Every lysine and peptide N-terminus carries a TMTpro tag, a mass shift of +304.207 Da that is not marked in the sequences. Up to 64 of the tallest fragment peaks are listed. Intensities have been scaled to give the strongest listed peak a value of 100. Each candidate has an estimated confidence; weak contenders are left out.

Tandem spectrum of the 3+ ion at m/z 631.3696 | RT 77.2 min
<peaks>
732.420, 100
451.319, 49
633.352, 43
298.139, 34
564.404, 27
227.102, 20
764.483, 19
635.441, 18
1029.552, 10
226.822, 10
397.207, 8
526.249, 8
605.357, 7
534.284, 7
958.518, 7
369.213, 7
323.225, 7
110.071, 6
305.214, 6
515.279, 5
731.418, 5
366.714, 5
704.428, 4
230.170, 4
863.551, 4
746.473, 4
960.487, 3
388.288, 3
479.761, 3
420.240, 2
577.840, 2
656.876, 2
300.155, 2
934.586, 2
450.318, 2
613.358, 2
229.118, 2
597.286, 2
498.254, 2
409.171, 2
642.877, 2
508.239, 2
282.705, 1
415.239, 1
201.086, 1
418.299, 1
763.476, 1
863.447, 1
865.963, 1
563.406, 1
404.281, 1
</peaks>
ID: DGGVVPEAVEALK
P(correct): 0.99
Mods: only the fixed ones | Chemical formula: C72[13C]14H144N16[15N]4O26 | Monoisotopic mass: 1891.0912 Da | Intensity explained: 83% | Neutral mass: 1891.087 Da | Residues whose order the peaks leave open: P6-E7
Matched peaks: y1 (451.319), y2 (564.404), y2++ (282.705), y3 (635.441), y4 (764.483), y5 (863.551), y6 (934.586), b1 (420.240), b3 (534.284), b4 (633.352), b5 (732.420), b7 (958.518), b8 (1029.552), y4-H2O (746.473), a4 (605.357), a5 (704.428), internal-EA (201.086), internal-PE (227.102), internal-VE (229.118), internal-PEA (298.139), internal-EAV (300.155), internal-VPEA (397.207), internal-PEAVE (526.249), internal-PEAVEA (597.286), tag ion (305.214)

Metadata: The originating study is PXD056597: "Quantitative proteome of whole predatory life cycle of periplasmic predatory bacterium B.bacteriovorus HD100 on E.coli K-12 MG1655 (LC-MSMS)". The sample was prepared from Bdellovibrio bacteriovorus HD100. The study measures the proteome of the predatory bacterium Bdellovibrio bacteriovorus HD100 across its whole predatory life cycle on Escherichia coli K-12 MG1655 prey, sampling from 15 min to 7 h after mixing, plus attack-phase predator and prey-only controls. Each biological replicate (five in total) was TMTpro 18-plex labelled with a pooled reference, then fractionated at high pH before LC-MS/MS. The sample: strain: HD100 and K-12 MG1655; material: cell pellet; genotype: wild type; medium: Ca/HEPES buffer. The digest was prepared with trypsin. Instrument: Orbitrap Fusion Lumos.